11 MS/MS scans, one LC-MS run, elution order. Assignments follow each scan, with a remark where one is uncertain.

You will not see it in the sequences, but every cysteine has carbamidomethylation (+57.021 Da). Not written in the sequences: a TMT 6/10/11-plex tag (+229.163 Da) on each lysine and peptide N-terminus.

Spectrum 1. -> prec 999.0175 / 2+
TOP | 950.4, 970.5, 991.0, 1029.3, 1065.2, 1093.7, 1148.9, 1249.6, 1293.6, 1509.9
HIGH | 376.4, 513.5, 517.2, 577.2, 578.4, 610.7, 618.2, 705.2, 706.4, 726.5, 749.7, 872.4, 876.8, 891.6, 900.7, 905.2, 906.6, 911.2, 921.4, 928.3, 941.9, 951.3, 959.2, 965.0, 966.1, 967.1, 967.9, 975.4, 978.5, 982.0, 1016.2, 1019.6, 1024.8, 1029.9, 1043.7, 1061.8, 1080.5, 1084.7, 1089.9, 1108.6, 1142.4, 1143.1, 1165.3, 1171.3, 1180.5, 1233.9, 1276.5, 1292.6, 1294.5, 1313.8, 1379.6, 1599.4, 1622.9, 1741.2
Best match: EASTMTNQAESEIK
Certainty: highly likely
Competing matches: none
Mods: only the fixed ones; Calculated monoisotopic mass: 1996.0189 Da; Bond coverage: 4 of 13; Observed mass: 1996.020 Da; Stretches of unproven order: E1-S3, M5-Q8, A9-E10, S11-K14
Assignments:
* 705.2 = y(4)+
* 905.2 = y(6)+
* 1379.6 = y(10)+
* 517.2 = b(3)+
* 1292.6 = b(10)+
* 618.2 = y(3)+ or b(4)+

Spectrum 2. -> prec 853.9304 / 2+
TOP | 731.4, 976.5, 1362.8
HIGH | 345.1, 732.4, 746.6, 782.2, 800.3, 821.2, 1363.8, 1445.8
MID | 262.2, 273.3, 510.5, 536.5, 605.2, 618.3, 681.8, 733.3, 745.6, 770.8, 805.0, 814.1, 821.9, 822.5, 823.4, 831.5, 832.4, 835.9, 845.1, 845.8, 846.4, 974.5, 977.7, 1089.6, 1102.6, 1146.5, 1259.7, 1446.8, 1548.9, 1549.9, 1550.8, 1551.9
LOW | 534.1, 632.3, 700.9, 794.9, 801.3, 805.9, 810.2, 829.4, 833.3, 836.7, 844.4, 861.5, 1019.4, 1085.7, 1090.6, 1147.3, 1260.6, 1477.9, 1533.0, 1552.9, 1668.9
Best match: DPYQQDLGIGESR
Certainty: almost certain
Competing matches: none
Mods: only the fixed ones; Calculated monoisotopic mass: 1705.8474 Da; Bond coverage: 9 of 12; Observed mass: 1705.846 Da; Stretches of unproven order: P2-Y3, G10-E11, S12-R13
Assignments:
* 262.2 = y(2)+
* 618.3 = y(6)+
* 731.4 = y(7)+
* 846.4 = y(8)+
* 974.5 = y(9)+
* 1102.6 = y(10)+
* 1362.8 = y(12)+
* 681.8 = y(12)++
* 345.1 = b(1)+
* 861.5 = b(5)+
* 976.5 = b(6)+
* 1089.6 = b(7)+
* 1146.5 = b(8)+
* 1259.7 = b(9)+
* 1445.8 = b(11)+
* 829.4 = y(8)-NH3+
* 844.4 = b(5)-NH3+
* 845.1 = p-H2O++
* 845.8 = p-NH3++
* 732.4 = y(7)+ 13C
* 1090.6 = b(7)+ 13C
* 1260.6 = b(9)+ 13C
* 1363.8 = y(12)+ 13C
* 1446.8 = b(11)+ 13C

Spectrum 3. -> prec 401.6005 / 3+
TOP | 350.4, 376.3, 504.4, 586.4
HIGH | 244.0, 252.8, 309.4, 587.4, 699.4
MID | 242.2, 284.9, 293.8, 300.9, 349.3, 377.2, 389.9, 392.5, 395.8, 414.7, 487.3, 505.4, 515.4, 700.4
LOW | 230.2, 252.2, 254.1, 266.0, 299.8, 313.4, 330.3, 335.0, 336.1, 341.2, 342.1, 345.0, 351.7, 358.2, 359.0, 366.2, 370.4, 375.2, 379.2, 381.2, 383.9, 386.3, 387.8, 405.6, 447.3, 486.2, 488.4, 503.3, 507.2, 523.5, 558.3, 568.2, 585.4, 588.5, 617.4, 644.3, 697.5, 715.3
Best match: LATALQK
Certainty: more likely than not
Competing matches: none
Observed mass: 1201.780 Da
Assignments:
* 376.3 = y(1)+
* 504.4 = y(2)+
* 252.8 = y(2)++
* 309.4 = y(3)++
* 345.0 = y(4)++
* 515.4 = b(3)+
* 586.4 = b(4)+
* 293.8 = b(4)++
* 699.4 = b(5)+
* 350.4 = b(5)++
* 414.7 = b(6)++
* 284.9 = b(4)-H2O++
* 487.3 = a(3)+ or y(2)-NH3+
* 377.2 = y(1)+ 13C
* 505.4 = y(2)+ 13C
* 587.4 = b(4)+ 13C
* 700.4 = b(5)+ 13C

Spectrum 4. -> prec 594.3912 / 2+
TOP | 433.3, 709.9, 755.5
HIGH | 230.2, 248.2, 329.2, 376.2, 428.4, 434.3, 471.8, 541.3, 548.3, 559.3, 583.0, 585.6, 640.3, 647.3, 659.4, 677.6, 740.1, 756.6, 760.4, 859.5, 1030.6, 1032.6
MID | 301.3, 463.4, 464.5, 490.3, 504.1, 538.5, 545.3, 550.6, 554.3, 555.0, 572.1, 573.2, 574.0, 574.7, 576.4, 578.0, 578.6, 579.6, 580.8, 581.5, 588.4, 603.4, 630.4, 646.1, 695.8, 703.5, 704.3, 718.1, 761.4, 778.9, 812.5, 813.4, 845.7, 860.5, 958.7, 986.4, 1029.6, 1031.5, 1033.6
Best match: VVLVDGK
Certainty: almost certain
Competing matches: none
Mods: only the fixed ones; Calculated monoisotopic mass: 1186.7691 Da; Bond coverage: 6 of 6; Observed mass: 1186.768 Da; Stretches of unproven order: none
Assignments:
* 376.2 = y(1)+
* 433.3 = y(2)+
* 548.3 = y(3)+
* 647.3 = y(4)+
* 760.4 = y(5)+
* 859.5 = y(6)+
* 329.2 = b(1)+
* 428.4 = b(2)+
* 541.3 = b(3)+
* 640.3 = b(4)+
* 755.5 = b(5)+
* 812.5 = b(6)+
* 630.4 = y(4)-NH3+
* 585.6 = p-H2O++
* 434.3 = y(2)+ 13C
* 756.6 = b(5)+ 13C
* 761.4 = y(5)+ 13C
* 813.4 = b(6)+ 13C
* 860.5 = y(6)+ 13C

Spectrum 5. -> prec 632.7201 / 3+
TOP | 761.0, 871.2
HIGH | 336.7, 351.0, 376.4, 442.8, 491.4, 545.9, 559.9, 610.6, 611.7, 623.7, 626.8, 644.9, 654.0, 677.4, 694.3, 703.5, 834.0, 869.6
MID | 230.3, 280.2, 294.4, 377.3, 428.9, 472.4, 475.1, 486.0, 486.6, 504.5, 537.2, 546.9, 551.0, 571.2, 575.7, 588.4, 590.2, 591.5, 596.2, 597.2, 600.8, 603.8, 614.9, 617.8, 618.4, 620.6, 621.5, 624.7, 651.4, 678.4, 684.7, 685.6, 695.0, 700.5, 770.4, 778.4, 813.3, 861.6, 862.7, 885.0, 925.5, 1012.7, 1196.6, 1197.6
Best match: KIPSSFTSVDK
Certainty: almost certain
Competing matches: none
Mods: only the fixed ones; Calculated monoisotopic mass: 1895.1336 Da; Bond coverage: 9 of 10; Observed mass: 1895.138 Da; Stretches of unproven order: P3-S4
Assignments:
* 376.4 = y(1)+
* 491.4 = y(2)+
* 677.4 = y(4)+
* 778.4 = y(5)+
* 925.5 = y(6)+
* 1012.7 = y(7)+
* 1196.6 = y(9)+
* 294.4 = b(1)++
* 700.5 = b(2)+
* 351.0 = b(2)++
* 442.8 = b(4)++
* 486.6 = b(5)++
* 559.9 = b(6)++
* 610.6 = b(7)++
* 654.0 = b(8)++
* 703.5 = b(9)++
* 761.0 = b(10)++
* 644.9 = b(8)-H2O++
* 694.3 = b(9)-H2O++
* 626.8 = p-H2O+++
* 377.3 = y(1)+ 13C
* 678.4 = y(4)+ 13C

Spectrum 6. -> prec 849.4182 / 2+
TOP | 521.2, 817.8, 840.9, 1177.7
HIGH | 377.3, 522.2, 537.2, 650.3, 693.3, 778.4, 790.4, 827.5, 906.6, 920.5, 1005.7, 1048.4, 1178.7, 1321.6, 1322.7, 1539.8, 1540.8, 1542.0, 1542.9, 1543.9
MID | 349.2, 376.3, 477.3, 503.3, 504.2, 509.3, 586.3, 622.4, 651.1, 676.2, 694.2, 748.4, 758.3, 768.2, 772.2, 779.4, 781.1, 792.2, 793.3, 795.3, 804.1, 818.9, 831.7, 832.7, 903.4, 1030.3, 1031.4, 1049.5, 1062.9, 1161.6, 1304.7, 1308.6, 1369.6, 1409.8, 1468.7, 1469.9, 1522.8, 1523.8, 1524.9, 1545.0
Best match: FCIQQVGDMTNR
Certainty: almost certain
Competing matches: none
Mods: only the fixed ones; Calculated monoisotopic mass: 1696.8228 Da; Bond coverage: 10 of 11; Observed mass: 1696.822 Da; Stretches of unproven order: G7-D8
Assignments:
* 521.2 = y(4)+
* 693.3 = y(6)+
* 792.2 = y(7)+
* 920.5 = y(8)+
* 1048.4 = y(9)+
* 1161.6 = y(10)+
* 1321.6 = y(11)+
* 377.3 = b(1)+
* 537.2 = b(2)+
* 650.3 = b(3)+
* 778.4 = b(4)+
* 906.6 = b(5)+
* 1005.7 = b(6)+
* 1177.7 = b(8)+
* 1308.6 = b(9)+
* 1409.8 = b(10)+
* 1523.8 = b(11)+
* 503.3 = y(4)-H2O+
* 504.2 = y(4)-NH3+
* 676.2 = y(6)-NH3+
* 903.4 = y(8)-NH3+
* 1030.3 = y(9)-H2O+
* 1304.7 = y(11)-NH3+
* 349.2 = a(1)+
* 509.3 = a(2)+
* 622.4 = a(3)+
* 840.9 = p-H2O++
* 522.2 = y(4)+ 13C
* 651.1 = b(3)+ 13C
* 694.2 = y(6)+ 13C
* 779.4 = b(4)+ 13C
* 793.3 = y(7)+ 13C
* 1049.5 = y(9)+ 13C
* 1178.7 = b(8)+ 13C
* 1322.7 = y(11)+ 13C
* 1524.9 = b(11)+ 13C

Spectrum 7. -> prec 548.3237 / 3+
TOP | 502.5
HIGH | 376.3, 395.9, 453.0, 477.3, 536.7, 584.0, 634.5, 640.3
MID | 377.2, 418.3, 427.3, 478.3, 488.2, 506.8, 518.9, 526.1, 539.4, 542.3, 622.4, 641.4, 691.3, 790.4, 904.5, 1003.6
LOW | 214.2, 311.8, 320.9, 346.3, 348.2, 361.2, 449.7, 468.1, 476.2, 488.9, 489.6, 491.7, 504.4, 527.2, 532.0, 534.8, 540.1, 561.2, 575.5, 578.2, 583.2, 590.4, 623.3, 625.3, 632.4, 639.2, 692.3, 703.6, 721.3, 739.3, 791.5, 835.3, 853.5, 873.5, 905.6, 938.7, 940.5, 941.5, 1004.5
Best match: YGQLVNVYTK
Certainty: almost certain
Competing matches: none
Mods: only the fixed ones; Calculated monoisotopic mass: 1641.9496 Da; Bond coverage: 6 of 9; Observed mass: 1641.949 Da; Stretches of unproven order: Y1-L4
Assignments:
* 376.3 = y(1)+
* 477.3 = y(2)+
* 640.3 = y(3)+
* 853.5 = y(5)+
* 427.3 = y(5)++
* 691.3 = b(4)+
* 790.4 = b(5)+
* 395.9 = b(5)++
* 904.5 = b(6)+
* 453.0 = b(6)++
* 1003.6 = b(7)+
* 502.5 = b(7)++
* 584.0 = b(8)++
* 634.5 = b(9)++
* 622.4 = y(3)-H2O+
* 542.3 = p-H2O+++
* 377.2 = y(1)+ 13C
* 478.3 = y(2)+ 13C
* 641.4 = y(3)+ 13C
* 692.3 = b(4)+ 13C
* 791.5 = b(5)+ 13C
* 905.6 = b(6)+ 13C
* 1004.5 = b(7)+ 13C

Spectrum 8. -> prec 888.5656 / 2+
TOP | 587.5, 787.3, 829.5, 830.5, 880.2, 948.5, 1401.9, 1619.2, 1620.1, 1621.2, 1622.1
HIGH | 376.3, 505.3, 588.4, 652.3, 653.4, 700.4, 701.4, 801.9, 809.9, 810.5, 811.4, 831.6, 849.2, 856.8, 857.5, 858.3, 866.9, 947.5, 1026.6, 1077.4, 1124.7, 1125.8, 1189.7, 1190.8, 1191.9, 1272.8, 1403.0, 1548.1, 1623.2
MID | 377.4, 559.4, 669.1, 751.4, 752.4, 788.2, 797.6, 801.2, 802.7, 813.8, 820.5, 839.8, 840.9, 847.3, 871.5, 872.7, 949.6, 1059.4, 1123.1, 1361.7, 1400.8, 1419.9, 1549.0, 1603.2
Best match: KLEPVVFEK
Certainty: almost certain
Competing matches: none
Mods: only the fixed ones; Calculated monoisotopic mass: 1775.1165 Da; Bond coverage: 7 of 8; Observed mass: 1775.117 Da; Stretches of unproven order: P4-V5
Assignments:
* 505.3 = y(2)+
* 652.3 = y(3)+
* 751.4 = y(4)+
* 947.5 = y(6)+
* 1189.7 = y(8)+
* 587.5 = b(1)+
* 700.4 = b(2)+
* 829.5 = b(3)+
* 1124.7 = b(6)+
* 1400.8 = b(8)+
* 811.4 = b(3)-H2O+
* 559.4 = a(1)+
* 376.3 = y(1)+ or y(4)++
* 588.4 = b(1)+ 13C

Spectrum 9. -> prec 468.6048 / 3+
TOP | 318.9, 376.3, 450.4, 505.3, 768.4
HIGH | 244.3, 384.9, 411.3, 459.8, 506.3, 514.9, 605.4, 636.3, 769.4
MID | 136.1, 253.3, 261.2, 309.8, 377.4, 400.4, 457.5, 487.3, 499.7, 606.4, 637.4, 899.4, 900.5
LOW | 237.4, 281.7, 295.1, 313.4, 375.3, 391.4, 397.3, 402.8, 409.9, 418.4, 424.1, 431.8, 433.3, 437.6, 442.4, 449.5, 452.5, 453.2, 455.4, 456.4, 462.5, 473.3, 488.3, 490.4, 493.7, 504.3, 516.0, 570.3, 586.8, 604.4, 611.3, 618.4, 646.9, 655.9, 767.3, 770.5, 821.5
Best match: VLYYMEK
Certainty: almost certain
Competing matches: none
Mods: only the fixed ones; Calculated monoisotopic mass: 1402.7936 Da; Bond coverage: 5 of 6; Observed mass: 1402.793 Da; Stretches of unproven order: V1-L2
Assignments:
* 376.3 = y(1)+
* 505.3 = y(2)+
* 253.3 = y(2)++
* 636.3 = y(3)+
* 318.9 = y(3)++
* 400.4 = y(4)++
* 442.4 = b(2)+
* 605.4 = b(3)+
* 768.4 = b(4)+
* 384.9 = b(4)++
* 899.4 = b(5)+
* 450.4 = b(5)++
* 514.9 = b(6)++
* 487.3 = y(2)-H2O+
* 618.4 = y(3)-H2O+
* 136.1 = immonium Y
* 377.4 = y(1)+ 13C
* 488.3 = y(2)-H2O+ 13C
* 506.3 = y(2)+ 13C
* 606.4 = b(3)+ 13C
* 637.4 = y(3)+ 13C
* 769.4 = b(4)+ 13C
* 900.5 = b(5)+ 13C

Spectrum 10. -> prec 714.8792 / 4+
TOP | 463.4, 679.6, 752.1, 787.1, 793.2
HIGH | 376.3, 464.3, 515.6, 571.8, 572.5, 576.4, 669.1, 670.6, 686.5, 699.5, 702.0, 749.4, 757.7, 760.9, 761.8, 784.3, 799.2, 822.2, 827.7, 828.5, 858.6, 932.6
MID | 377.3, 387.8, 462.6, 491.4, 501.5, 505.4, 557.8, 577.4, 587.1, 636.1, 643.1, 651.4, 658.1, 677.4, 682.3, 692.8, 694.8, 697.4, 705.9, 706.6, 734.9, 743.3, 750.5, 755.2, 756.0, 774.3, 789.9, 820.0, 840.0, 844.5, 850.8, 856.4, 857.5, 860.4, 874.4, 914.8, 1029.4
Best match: QQATQGWINTYPLSSGMSTISK
Certainty: highly likely
Competing matches: none
Mods: only the fixed ones; Calculated monoisotopic mass: 2855.4893 Da; Bond coverage: 7 of 21; Observed mass: 2855.488 Da; Stretches of unproven order: Q1-W7, I8-T10, P12-S18
Assignments:
* 376.3 = y(1)+
* 463.4 = y(2)+
* 576.4 = y(3)+
* 677.4 = y(4)+
* 669.1 = y(11)++
* 914.8 = y(15)++
* 1029.4 = b(7)+
* 679.6 = b(10)++
* 760.9 = b(11)++
* 752.1 = b(11)-H2O++
* 377.3 = y(1)+ 13C
* 464.3 = y(2)+ 13C
* 577.4 = y(3)+ 13C

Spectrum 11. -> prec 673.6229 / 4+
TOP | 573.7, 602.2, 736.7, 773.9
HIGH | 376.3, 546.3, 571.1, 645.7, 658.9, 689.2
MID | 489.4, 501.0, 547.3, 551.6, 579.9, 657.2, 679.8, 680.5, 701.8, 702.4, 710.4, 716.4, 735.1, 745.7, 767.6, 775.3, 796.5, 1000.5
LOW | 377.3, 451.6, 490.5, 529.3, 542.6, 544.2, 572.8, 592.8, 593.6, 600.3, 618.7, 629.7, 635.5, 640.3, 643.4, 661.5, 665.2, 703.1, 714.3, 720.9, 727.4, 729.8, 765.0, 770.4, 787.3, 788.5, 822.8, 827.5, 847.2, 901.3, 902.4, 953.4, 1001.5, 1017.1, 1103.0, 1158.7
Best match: NWIEEVTGMSIGPNFQLGLK
Certainty: almost certain
Competing matches: none
Mods: only the fixed ones; Calculated monoisotopic mass: 2690.4508 Da; Bond coverage: 12 of 19; Observed mass: 2690.462 Da; Stretches of unproven order: N1-I3, P13-L17
Assignments:
* 376.3 = y(1)+
* 489.4 = y(2)+
* 546.3 = y(3)+
* 573.7 = y(8)++
* 602.2 = y(9)++
* 658.9 = y(10)++
* 767.6 = y(12)++
* 643.4 = b(3)+
* 901.3 = b(5)+
* 1000.5 = b(6)+
* 501.0 = b(6)++
* 551.6 = b(7)++
* 579.9 = b(8)++
* 645.7 = b(9)++
* 689.2 = b(10)++
* 745.7 = b(11)++
* 773.9 = b(12)++
* 679.8 = b(10)-H2O++
* 736.7 = b(11)-H2O++
* 765.0 = b(12)-H2O++
* 377.3 = y(1)+ 13C
* 490.5 = y(2)+ 13C
* 547.3 = y(3)+ 13C
* 902.4 = b(5)+ 13C
* 1001.5 = b(6)+ 13C

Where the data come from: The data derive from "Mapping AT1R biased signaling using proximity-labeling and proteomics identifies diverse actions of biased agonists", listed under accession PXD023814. The sample is from Homo sapiens. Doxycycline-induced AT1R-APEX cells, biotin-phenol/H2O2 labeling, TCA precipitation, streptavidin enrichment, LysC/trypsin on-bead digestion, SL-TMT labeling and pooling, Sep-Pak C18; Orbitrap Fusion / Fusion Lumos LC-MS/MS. The proteins had been digested by trypsin. Frag. method: CID. Low-resolution MS/MS; allow 0.5 m/z on fragment masses.